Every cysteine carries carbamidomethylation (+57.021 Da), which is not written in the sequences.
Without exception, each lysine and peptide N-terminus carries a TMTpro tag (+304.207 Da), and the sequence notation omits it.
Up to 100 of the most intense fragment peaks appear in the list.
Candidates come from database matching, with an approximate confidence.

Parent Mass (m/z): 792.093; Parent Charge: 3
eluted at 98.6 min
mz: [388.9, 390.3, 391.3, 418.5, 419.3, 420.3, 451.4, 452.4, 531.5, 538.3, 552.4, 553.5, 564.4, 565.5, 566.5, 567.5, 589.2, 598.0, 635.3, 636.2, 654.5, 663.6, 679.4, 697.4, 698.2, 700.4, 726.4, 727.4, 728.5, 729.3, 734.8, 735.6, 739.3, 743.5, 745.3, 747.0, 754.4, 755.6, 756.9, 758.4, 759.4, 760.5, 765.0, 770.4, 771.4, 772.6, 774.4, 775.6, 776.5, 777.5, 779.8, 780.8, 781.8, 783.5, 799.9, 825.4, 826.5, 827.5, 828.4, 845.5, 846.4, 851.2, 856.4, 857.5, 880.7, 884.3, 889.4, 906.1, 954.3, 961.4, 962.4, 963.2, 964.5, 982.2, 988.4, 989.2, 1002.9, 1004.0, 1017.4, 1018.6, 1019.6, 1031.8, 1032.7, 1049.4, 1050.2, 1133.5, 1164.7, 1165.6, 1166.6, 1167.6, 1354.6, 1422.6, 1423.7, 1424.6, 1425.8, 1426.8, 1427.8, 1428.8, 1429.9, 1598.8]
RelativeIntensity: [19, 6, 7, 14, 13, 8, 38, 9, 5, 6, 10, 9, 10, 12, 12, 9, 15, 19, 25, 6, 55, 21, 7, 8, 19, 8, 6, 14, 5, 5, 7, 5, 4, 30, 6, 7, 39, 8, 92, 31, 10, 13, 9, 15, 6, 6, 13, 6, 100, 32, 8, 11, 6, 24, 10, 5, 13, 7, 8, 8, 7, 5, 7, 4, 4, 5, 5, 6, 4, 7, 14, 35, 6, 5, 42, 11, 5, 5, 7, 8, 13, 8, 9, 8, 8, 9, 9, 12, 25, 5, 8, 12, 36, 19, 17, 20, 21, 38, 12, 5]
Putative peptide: STAAPLTM(ox)TMCLPDLK (85%) / STAAPLTMTM(ox)CLPDLK (15%)
The fragments leave the site open.
Modified residues: oxidation on M8; Molecular formula: C90[13C]14H178N20[15N]4O31S3; Monoisotopic mass: 2373.2603 Da; Matched intensity: 33%; Cleavages seen: 9 of 15; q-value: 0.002; Source protein: GDP-fucose protein O-fucosyltransferase 1 (POFUT1, Q9H488); Taxon: Homo sapiens; Precursor neutral mass: 2373.257 Da; Stretches of unproven order: S1-A4, P5-L6, M8-T9, D14-L15
Fragment matches (best match): 388.9 y(4) 2+, 451.4 y(1), 452.4 y(1) isotope, 538.3 b(8)-H2O 2+, 564.4 y(2) or b(3), 598.0 b(9) 2+, 635.3 b(4), 636.2 b(4) isotope, 654.5 b(10)-H2O 2+, 663.6 b(10) 2+, 679.4 y(3), 743.5 b(11) 2+, 776.5 y(4), 777.5 y(4) isotope, 799.9 b(12) 2+, 845.5 b(6), 889.4 y(5), 962.4 b(15) 2+, 1049.4 y(6), 1428.8 y(9), 1429.9 y(9) isotope, 1598.8 b(12)

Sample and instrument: Origin (species): Homo sapiens. Experimental condition: material: cultured cells; health: pancreatic ductal adenocarcinoma (KRAS mutant); extract: total peptides (global proteome); multiplexed conditions: SCH772984 1 uM vs vehicle (DMSO), 1 h and 24 h; fraction: 15. Proteolysis was carried out with trypsin. MS instrument: Orbitrap Fusion Lumos | fragmentation: CID. Fragment m/z values are accurate only to about 0.5.